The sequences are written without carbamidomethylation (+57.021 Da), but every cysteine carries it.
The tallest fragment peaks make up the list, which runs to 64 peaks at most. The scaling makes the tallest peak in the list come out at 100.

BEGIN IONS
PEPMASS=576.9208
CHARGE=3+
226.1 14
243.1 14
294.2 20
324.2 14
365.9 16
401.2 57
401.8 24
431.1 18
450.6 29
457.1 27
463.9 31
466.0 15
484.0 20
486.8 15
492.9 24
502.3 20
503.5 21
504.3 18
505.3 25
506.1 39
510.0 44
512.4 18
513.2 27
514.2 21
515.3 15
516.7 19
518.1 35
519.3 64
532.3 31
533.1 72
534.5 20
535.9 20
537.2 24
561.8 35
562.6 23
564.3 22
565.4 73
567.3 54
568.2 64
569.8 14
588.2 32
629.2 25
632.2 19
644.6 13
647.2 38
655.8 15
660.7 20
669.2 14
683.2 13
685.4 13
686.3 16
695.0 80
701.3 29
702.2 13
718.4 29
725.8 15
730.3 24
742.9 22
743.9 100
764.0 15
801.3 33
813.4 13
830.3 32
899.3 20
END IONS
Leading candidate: NKTEDLEAT(+79.97)SEHFK
Probability: 0.85
Not ruled out: NKTEDLEATS(+79.97)EHFK (prob. 0.10)
Elemental formula: C70H110N19O30P
Calculated monoisotopic mass: 1727.7404 Da
Mass error: +0.1 ppm
Explained intensity: 34%
Bond coverage: 7 of 13
From protein: Vesicle-associated membrane protein 8 (Vamp8, O70404)
Species: Mus musculus
Neutral mass: 1727.741 Da
Order not fixed by the main ion series: N1-K2, T3-D5, A8-T9, S10-E11, F13-K14
Assignments for the leading candidate: {"294.2": "y2", "431.1": "y3", "647.2": "y5", "899.3": "y7", "743.9": "y12^2", "243.1": "b2", "588.2": "b5", "701.3": "b6", "830.3": "b7", "718.4": "b12^2", "730.3": "y6-H3PO4", "401.2": "y7-H3PO4^2", "695.0": "y12-H3PO4^2", "226.1": "b2-NH3", "683.2": "b6-H2O", "492.9": "b9-H3PO4^2", "669.2": "b12-H3PO4^2", "742.9": "b13-H3PO4^2", "629.2": "y5-H2O or y10^2", "702.2": "b6+i"}

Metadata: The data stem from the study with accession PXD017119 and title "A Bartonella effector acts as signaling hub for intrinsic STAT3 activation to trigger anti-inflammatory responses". Biological source: Mus musculus. The sample: strain: JAWS II; extract: TiO2 phosphopeptide enrichment. Recorded on LTQ Orbitrap Elite. Low-resolution MS/MS; allow 0.5 m/z on fragment masses.